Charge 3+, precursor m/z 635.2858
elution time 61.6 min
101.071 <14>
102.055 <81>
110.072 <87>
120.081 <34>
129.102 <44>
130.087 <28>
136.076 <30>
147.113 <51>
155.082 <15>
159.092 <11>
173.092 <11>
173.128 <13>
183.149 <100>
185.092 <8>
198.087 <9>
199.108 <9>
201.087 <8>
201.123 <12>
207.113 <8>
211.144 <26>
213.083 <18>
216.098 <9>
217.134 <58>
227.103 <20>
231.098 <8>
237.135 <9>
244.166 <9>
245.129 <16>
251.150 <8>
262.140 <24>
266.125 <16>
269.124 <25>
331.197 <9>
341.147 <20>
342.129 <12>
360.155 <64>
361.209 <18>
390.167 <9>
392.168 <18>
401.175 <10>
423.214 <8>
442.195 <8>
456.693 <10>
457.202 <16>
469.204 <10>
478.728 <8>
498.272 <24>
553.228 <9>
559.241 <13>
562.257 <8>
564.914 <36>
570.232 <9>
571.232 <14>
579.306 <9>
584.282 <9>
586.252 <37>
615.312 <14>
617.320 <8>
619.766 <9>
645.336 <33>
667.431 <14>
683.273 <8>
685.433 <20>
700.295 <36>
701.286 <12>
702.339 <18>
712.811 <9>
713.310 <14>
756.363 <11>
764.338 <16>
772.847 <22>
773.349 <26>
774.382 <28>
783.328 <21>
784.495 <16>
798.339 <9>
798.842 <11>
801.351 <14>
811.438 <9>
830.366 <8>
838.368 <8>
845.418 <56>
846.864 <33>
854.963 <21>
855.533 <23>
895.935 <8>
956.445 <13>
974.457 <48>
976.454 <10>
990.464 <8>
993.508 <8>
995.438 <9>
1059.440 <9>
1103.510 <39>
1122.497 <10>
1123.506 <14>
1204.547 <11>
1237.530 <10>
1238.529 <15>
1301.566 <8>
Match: PFDPENTEEAEFHVDK - near certain
PTMs: none
Molecular formula: C84H118N20O31
Calculated mass: 1902.8272 Da
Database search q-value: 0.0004
Protein match: Alpha-1-antitrypsin 1-2 (Serpina1b, P22599)
Species: Mus musculus
Neutral mass: 1902.836 Da
Matched peaks: imm E (102.055), imm H (110.072), imm F (120.081), y1-H2O+ (129.102), y1-NH3+ (130.087), y1+ (147.113), EA-CO internal (173.092), NT-H2O internal (198.087), PE-CO internal (199.108), EA internal (201.087), NT internal (216.098), a2+ (217.134), PE internal (227.103), TE internal (231.098), HV internal (237.135), b2+ (245.129), y2+ (262.140), PEN internal (341.147), DPE internal (342.129), b3+ (360.155), y3+ (361.209), y7++ (423.214), PENT internal (442.195), b4+ (457.202), y8-H2O++ (478.728), y4+ (498.272), b5+ (586.252), y5+ (645.336), b6-NH3+ (683.273), b6+ (700.295), y6-H2O+ (756.363), y13-NH3++ (764.338), y13++ (772.847), a7+ (773.349), y6+ (774.382), b7-H2O+ (783.328), b7+ (801.351), y14++ (830.366), y7+ (845.418), y8-H2O+ (956.445), y8+ (974.457), b9+ (1059.440), y9+ (1103.510), y10+ (1204.547), y11-NH3+ (1301.566)

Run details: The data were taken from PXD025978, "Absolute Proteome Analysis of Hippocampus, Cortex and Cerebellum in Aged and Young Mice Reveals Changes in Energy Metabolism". The sample material stems from Mus musculus. Sample details: strain: C57BL/10J; extract: SDS lysate, MED FASP LysC and trypsin digest. The digesting enzyme was trypsin. Acquisition details: instrument Q Exactive HF, fragmentation HCD.